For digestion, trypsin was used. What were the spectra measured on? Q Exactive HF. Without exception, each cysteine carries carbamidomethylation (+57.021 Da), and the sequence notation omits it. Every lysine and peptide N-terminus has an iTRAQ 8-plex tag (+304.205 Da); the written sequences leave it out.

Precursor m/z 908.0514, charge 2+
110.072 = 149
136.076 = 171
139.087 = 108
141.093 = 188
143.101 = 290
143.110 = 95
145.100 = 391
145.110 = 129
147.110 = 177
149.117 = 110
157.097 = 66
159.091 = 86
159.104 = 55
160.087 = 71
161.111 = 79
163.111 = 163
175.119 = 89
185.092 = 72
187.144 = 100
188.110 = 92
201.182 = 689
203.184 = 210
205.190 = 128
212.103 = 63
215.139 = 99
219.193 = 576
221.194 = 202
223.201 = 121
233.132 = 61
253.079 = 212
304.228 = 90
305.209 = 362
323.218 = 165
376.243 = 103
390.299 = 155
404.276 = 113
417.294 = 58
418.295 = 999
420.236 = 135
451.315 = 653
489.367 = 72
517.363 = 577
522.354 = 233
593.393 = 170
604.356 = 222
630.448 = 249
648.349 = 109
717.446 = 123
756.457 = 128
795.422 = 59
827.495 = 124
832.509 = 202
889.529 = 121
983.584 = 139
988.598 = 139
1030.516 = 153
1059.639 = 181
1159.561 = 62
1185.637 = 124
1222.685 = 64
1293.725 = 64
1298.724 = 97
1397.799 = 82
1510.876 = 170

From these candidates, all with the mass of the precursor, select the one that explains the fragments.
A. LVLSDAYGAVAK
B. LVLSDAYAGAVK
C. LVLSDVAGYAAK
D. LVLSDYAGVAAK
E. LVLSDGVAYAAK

Answer E: LVLSDGVAYAAK. Counting the matched b and y ions gives 11 for A, 9 for B, 15 for C, 13 for D and 18 for E.

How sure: 90%
Labelled peaks: {"imm Y": 136.076, "internal GV": 157.097, "a1": 390.299, "b1": 418.295, "y1": 451.315, "a2": 489.367, "b2": 517.363, "y2": 522.354, "y3": 593.393, "b3": 630.448, "y4": 756.457, "y5": 827.495, "b5": 832.509, "b6": 889.529, "y7": 983.584, "b7": 988.598, "b8": 1059.639, "y9": 1185.637, "b9": 1222.685, "b10": 1293.725, "y10": 1298.724, "y11": 1397.799}